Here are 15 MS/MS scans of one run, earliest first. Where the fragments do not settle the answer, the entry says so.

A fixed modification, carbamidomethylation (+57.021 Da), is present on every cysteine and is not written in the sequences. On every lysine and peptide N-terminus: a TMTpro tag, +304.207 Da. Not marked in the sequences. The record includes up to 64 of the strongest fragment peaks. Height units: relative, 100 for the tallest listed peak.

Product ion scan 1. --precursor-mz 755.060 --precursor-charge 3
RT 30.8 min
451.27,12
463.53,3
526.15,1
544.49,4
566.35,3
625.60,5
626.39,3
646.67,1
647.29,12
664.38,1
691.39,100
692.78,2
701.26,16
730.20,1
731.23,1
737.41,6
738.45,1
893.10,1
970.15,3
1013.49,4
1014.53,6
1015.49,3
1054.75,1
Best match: no peptide assigned

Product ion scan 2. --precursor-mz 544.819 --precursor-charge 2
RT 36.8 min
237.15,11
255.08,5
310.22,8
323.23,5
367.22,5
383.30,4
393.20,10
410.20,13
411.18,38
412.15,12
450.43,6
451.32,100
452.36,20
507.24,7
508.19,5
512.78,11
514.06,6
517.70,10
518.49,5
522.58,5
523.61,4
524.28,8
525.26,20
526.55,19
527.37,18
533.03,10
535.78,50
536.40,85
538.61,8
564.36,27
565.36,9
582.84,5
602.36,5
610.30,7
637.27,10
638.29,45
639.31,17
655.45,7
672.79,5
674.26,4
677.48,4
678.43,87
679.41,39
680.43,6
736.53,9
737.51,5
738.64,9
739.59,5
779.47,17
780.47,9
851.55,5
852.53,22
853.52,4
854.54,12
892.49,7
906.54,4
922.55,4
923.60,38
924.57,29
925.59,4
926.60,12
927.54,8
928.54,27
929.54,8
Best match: unknown

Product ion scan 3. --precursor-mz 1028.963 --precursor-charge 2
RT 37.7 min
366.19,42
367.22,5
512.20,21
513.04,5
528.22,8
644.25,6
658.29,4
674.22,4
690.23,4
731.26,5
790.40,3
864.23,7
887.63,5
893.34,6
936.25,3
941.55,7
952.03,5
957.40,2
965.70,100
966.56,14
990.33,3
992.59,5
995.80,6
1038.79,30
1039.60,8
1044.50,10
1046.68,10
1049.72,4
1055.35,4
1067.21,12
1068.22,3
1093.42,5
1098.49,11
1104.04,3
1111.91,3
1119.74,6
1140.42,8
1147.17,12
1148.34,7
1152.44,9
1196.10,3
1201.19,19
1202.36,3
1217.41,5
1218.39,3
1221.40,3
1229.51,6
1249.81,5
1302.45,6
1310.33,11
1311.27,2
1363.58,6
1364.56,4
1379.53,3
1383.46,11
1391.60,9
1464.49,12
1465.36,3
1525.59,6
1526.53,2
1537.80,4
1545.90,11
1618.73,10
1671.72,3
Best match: not identified

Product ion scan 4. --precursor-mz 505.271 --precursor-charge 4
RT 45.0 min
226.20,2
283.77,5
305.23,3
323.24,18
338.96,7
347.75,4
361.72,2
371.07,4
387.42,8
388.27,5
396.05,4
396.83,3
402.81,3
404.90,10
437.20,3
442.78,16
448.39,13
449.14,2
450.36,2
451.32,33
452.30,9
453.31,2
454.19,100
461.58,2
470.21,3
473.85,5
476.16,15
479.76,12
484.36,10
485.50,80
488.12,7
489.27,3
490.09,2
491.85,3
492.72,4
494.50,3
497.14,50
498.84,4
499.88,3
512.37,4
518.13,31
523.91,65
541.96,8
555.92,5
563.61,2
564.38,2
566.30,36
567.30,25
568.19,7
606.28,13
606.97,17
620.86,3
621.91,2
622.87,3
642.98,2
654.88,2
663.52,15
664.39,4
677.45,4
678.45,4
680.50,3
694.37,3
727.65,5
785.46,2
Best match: unknown

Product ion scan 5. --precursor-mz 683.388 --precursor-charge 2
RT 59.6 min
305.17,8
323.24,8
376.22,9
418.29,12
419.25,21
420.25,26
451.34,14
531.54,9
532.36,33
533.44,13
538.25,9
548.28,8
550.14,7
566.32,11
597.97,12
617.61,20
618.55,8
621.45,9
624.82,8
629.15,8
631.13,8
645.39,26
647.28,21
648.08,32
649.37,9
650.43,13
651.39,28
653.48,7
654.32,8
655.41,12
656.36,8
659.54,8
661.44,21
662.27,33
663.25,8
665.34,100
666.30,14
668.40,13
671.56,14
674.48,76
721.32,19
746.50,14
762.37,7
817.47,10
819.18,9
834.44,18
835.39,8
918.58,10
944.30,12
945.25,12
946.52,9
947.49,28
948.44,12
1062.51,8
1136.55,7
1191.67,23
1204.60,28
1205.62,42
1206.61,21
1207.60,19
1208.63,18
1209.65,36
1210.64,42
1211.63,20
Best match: NLITATSGER
Reliability: highly likely
Cleavages seen: 8 of 9
Species: Rattus norvegicus
Residues the ladder does not order: S7-G8
Fragment annotation:
305.17,8 n/a
323.24,8 n/a
376.22,9 n/a
418.29,12 n/a
419.25,21 b1
420.25,26 n/a
451.34,14 n/a
531.54,9 n/a
532.36,33 b2
533.44,13 b2 iso1
538.25,9 n/a
548.28,8 n/a
550.14,7 n/a
566.32,11 n/a
597.97,12 n/a
617.61,20 n/a
618.55,8 n/a
621.45,9 n/a
624.82,8 n/a
629.15,8 n/a
631.13,8 n/a
645.39,26 b3
647.28,21 n/a
648.08,32 n/a
649.37,9 n/a
650.43,13 n/a
651.39,28 n/a
653.48,7 n/a
654.32,8 n/a
655.41,12 n/a
656.36,8 n/a
659.54,8 n/a
661.44,21 n/a
662.27,33 n/a
663.25,8 n/a
665.34,100 n/a
666.30,14 n/a
668.40,13 n/a
671.56,14 n/a
674.48,76 precursor-H2O(2+)
721.32,19 y7
746.50,14 b4
762.37,7 n/a
817.47,10 b5
819.18,9 n/a
834.44,18 y8
835.39,8 y8 iso1
918.58,10 b6
944.30,12 n/a
945.25,12 n/a
946.52,9 n/a
947.49,28 y9
948.44,12 y9 iso1
1062.51,8 b8
1136.55,7 n/a
1191.67,23 b9
1204.60,28 n/a
1205.62,42 n/a
1206.61,21 n/a
1207.60,19 n/a
1208.63,18 n/a
1209.65,36 n/a
1210.64,42 n/a
1211.63,20 n/a

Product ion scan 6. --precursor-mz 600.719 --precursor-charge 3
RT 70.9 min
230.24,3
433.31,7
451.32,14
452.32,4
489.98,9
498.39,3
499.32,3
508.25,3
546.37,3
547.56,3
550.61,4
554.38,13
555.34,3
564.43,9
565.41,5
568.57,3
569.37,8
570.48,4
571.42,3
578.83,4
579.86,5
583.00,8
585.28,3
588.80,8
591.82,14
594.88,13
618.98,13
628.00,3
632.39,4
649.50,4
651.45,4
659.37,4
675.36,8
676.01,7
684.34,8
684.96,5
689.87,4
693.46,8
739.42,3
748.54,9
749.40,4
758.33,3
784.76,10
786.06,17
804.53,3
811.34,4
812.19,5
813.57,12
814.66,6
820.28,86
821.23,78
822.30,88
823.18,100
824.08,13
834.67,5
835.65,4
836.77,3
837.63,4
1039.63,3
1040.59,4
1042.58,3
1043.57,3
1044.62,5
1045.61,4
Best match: QLKEELK
Reliability: more likely than not
Fragment annotation:
230.24,3 n/a
433.31,7 n/a
451.32,14 y1
452.32,4 y1 iso1
489.98,9 b3(2+)
498.39,3 n/a
499.32,3 n/a
508.25,3 n/a
546.37,3 n/a
547.56,3 n/a
550.61,4 n/a
554.38,13 b4(2+)
555.34,3 n/a
564.43,9 y2
565.41,5 n/a
568.57,3 n/a
569.37,8 n/a
570.48,4 n/a
571.42,3 n/a
578.83,4 n/a
579.86,5 n/a
583.00,8 n/a
585.28,3 n/a
588.80,8 n/a
591.82,14 n/a
594.88,13 precursor-H2O(3+)
618.98,13 b5(2+) or y5-H2O(2+)
628.00,3 y5(2+)
632.39,4 n/a
649.50,4 n/a
651.45,4 n/a
659.37,4 n/a
675.36,8 n/a
676.01,7 n/a
684.34,8 y6(2+)
684.96,5 n/a
689.87,4 n/a
693.46,8 y3
739.42,3 n/a
748.54,9 n/a
749.40,4 n/a
758.33,3 n/a
784.76,10 n/a
786.06,17 n/a
804.53,3 y4-H2O
811.34,4 n/a
812.19,5 n/a
813.57,12 n/a
814.66,6 n/a
820.28,86 n/a
821.23,78 n/a
822.30,88 n/a
823.18,100 n/a
824.08,13 n/a
834.67,5 n/a
835.65,4 n/a
836.77,3 n/a
837.63,4 n/a
1039.63,3 n/a
1040.59,4 n/a
1042.58,3 n/a
1043.57,3 n/a
1044.62,5 n/a
1045.61,4 n/a

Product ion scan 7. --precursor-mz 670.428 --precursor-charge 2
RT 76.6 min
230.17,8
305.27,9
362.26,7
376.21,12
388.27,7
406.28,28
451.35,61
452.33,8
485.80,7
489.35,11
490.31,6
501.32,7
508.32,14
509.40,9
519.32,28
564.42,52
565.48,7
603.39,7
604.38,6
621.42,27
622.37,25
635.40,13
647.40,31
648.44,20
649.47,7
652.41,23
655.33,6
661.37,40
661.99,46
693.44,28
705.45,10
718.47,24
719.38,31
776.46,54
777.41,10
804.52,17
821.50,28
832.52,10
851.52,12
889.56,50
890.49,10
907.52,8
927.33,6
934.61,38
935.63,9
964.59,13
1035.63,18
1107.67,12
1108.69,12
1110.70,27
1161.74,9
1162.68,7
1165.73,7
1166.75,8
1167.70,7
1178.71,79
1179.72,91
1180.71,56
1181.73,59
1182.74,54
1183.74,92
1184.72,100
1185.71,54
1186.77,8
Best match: ALESALK
Reliability: about even
Not ruled out: ALTDALK (less likely); TIGALEK (less likely)
More than one peptide fits the precursor and some of the fragments.
Fragment annotation for the first candidate:
230.17,8 n/a
305.27,9 n/a
362.26,7 n/a
376.21,12 b1
388.27,7 n/a
406.28,28 n/a
451.35,61 y1
452.33,8 y1 iso1
485.80,7 n/a
489.35,11 b2
490.31,6 n/a
501.32,7 n/a
508.32,14 n/a
509.40,9 n/a
519.32,28 n/a
564.42,52 y2
565.48,7 y2 iso1
603.39,7 n/a
604.38,6 n/a
621.42,27 n/a
622.37,25 n/a
635.40,13 y3
647.40,31 n/a
648.44,20 n/a
649.47,7 n/a
652.41,23 n/a
655.33,6 n/a
661.37,40 precursor-H2O(2+)
661.99,46 n/a
693.44,28 n/a
705.45,10 b4
718.47,24 n/a
719.38,31 n/a
776.46,54 b5
777.41,10 b5 iso1
804.52,17 n/a
821.50,28 n/a
832.52,10 n/a
851.52,12 y5
889.56,50 b6
890.49,10 b6 iso1
907.52,8 n/a
927.33,6 n/a
934.61,38 n/a
935.63,9 n/a
964.59,13 y6
1035.63,18 n/a
1107.67,12 n/a
1108.69,12 n/a
1110.70,27 n/a
1161.74,9 n/a
1162.68,7 n/a
1165.73,7 n/a
1166.75,8 n/a
1167.70,7 n/a
1178.71,79 n/a
1179.72,91 n/a
1180.71,56 n/a
1181.73,59 n/a
1182.74,54 n/a
1183.74,92 n/a
1184.72,100 n/a
1185.71,54 n/a
1186.77,8 n/a

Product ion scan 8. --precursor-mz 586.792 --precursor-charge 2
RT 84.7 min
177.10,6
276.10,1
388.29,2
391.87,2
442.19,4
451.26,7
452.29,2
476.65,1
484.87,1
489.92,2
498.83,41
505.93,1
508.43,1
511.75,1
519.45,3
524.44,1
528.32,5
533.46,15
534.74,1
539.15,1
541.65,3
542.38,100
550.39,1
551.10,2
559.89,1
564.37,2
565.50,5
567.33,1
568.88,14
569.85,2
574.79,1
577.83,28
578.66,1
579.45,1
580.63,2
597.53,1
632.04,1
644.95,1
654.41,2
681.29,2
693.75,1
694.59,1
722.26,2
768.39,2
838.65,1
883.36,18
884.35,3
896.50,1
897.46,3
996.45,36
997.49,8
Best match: FDNSDLSA
Reliability: highly likely
Cleavages seen: 3 of 7
Species: Rattus norvegicus
Residues the ladder does not order: F1-S4, S7-A8
Fragment annotation:
177.10,6 y2
276.10,1 n/a
388.29,2 n/a
391.87,2 n/a
442.19,4 n/a
451.26,7 n/a
452.29,2 n/a
476.65,1 n/a
484.87,1 n/a
489.92,2 n/a
498.83,41 n/a
505.93,1 n/a
508.43,1 n/a
511.75,1 n/a
519.45,3 n/a
524.44,1 n/a
528.32,5 n/a
533.46,15 n/a
534.74,1 n/a
539.15,1 n/a
541.65,3 n/a
542.38,100 n/a
550.39,1 n/a
551.10,2 n/a
559.89,1 n/a
564.37,2 n/a
565.50,5 n/a
567.33,1 n/a
568.88,14 n/a
569.85,2 n/a
574.79,1 n/a
577.83,28 precursor-H2O(2+)
578.66,1 n/a
579.45,1 n/a
580.63,2 n/a
597.53,1 n/a
632.04,1 n/a
644.95,1 n/a
654.41,2 n/a
681.29,2 n/a
693.75,1 n/a
694.59,1 n/a
722.26,2 n/a
768.39,2 b4
838.65,1 n/a
883.36,18 b5
884.35,3 b5 iso1
896.50,1 n/a
897.46,3 n/a
996.45,36 b6
997.49,8 b6 iso1

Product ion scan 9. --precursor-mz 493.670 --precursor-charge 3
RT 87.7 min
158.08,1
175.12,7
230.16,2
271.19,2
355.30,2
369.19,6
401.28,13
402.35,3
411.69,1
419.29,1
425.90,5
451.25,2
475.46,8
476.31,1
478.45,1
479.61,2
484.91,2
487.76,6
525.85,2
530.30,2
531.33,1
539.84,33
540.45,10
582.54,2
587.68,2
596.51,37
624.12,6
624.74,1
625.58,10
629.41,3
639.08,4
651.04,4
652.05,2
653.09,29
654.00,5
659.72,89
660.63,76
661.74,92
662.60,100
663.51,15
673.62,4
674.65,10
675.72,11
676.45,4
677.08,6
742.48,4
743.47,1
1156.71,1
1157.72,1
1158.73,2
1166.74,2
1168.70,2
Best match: KLVELLR
Reliability: more likely than not
Not ruled out: KLVEILR (less likely); KLVELIR (less likely)
The sequence fits with Ile and with Leu.
Fragment annotation for the first candidate:
158.08,1 n/a
175.12,7 y1
230.16,2 n/a
271.19,2 n/a
355.30,2 n/a
369.19,6 b1(2+)
401.28,13 y3
402.35,3 y3 iso1
411.69,1 n/a
419.29,1 n/a
425.90,5 b2(2+)
451.25,2 n/a
475.46,8 b3(2+)
476.31,1 n/a
478.45,1 n/a
479.61,2 n/a
484.91,2 n/a
487.76,6 precursor-H2O(3+)
525.85,2 n/a
530.30,2 y4
531.33,1 n/a
539.84,33 b4(2+)
540.45,10 n/a
582.54,2 n/a
587.68,2 n/a
596.51,37 b5(2+)
624.12,6 n/a
624.74,1 n/a
625.58,10 n/a
629.41,3 y5
639.08,4 n/a
651.04,4 n/a
652.05,2 n/a
653.09,29 b6(2+)
654.00,5 n/a
659.72,89 n/a
660.63,76 n/a
661.74,92 n/a
662.60,100 n/a
663.51,15 n/a
673.62,4 n/a
674.65,10 n/a
675.72,11 n/a
676.45,4 n/a
677.08,6 n/a
742.48,4 y6
743.47,1 y6 iso1
1156.71,1 n/a
1157.72,1 n/a
1158.73,2 n/a
1166.74,2 n/a
1168.70,2 n/a

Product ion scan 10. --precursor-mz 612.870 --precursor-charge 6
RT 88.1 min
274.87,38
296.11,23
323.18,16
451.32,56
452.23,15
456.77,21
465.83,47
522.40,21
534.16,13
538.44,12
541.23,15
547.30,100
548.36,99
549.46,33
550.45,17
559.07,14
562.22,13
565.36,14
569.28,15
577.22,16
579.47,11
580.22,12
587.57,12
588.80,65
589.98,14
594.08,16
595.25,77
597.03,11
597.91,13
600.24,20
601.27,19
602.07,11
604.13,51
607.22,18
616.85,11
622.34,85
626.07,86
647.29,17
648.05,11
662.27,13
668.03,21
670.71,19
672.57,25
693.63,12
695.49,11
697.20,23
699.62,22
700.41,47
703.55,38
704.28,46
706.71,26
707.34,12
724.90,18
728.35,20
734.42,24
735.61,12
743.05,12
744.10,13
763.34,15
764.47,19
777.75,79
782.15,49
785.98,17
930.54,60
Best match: unidentified

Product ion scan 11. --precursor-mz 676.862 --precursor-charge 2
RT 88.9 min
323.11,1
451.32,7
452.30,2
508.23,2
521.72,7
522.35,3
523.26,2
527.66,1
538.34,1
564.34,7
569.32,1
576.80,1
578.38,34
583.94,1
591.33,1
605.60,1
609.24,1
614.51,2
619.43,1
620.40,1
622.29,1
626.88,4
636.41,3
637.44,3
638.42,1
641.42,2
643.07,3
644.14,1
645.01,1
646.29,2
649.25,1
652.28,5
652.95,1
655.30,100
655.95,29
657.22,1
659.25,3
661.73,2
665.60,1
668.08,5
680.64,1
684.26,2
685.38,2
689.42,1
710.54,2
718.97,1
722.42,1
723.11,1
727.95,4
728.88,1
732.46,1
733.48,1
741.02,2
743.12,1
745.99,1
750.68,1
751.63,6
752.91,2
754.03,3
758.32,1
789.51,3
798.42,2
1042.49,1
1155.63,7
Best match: unidentified

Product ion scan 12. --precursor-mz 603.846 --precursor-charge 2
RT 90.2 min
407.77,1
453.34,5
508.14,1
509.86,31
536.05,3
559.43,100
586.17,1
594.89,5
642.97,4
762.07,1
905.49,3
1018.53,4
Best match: GVGGACVLVA
Reliability: about even
Fragment annotation:
407.77,1 n/a
453.34,5 n/a
508.14,1 n/a
509.86,31 n/a
536.05,3 n/a
559.43,100 n/a
586.17,1 n/a
594.89,5 precursor-H2O(2+)
642.97,4 n/a
762.07,1 n/a
905.49,3 b7
1018.53,4 b8

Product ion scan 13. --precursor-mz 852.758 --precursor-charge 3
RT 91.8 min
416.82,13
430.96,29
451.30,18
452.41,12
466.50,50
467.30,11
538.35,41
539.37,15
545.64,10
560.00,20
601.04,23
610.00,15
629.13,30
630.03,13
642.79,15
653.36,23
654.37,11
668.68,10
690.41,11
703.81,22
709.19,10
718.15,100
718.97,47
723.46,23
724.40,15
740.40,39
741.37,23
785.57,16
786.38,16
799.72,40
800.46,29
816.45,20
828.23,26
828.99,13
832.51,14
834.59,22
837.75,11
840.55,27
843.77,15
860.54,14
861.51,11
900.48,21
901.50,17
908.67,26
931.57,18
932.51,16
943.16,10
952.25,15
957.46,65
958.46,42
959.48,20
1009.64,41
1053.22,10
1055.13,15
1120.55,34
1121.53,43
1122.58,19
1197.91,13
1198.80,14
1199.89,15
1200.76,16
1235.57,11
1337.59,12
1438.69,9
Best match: none found

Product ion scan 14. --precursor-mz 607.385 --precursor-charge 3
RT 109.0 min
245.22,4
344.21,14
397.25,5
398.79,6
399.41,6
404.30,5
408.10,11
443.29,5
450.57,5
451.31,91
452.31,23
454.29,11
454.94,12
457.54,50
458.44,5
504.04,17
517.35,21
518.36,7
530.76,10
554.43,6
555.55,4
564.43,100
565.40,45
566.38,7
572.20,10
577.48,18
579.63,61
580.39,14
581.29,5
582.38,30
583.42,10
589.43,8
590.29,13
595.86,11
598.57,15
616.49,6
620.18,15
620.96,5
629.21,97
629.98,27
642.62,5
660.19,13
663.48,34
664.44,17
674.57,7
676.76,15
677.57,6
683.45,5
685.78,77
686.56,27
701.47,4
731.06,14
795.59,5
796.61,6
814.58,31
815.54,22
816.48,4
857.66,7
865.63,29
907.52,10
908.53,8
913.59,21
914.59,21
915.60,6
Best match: no confident match

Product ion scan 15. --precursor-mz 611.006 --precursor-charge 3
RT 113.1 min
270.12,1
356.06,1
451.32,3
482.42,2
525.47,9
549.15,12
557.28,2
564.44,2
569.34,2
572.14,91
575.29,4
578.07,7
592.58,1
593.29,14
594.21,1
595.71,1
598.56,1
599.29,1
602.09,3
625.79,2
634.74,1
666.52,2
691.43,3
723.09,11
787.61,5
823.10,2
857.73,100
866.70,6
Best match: unidentified

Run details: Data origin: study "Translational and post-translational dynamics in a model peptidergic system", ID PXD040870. Sample: Rattus norvegicus. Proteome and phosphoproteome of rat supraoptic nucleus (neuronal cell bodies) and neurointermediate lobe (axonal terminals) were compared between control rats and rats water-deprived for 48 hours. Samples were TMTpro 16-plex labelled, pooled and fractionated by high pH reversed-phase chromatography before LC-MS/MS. Sample conditions: strain: Sprague Dawley; material: supraoptic nucleus (neuronal cell bodies); group: treatments mixed within TMT plex: control and 48 h water deprivation; fraction: 12. Protease used: trypsin. Instrument = Orbitrap Fusion Lumos; fragmentation = CID. Low-resolution MS/MS; allow 0.5 m/z on fragment masses.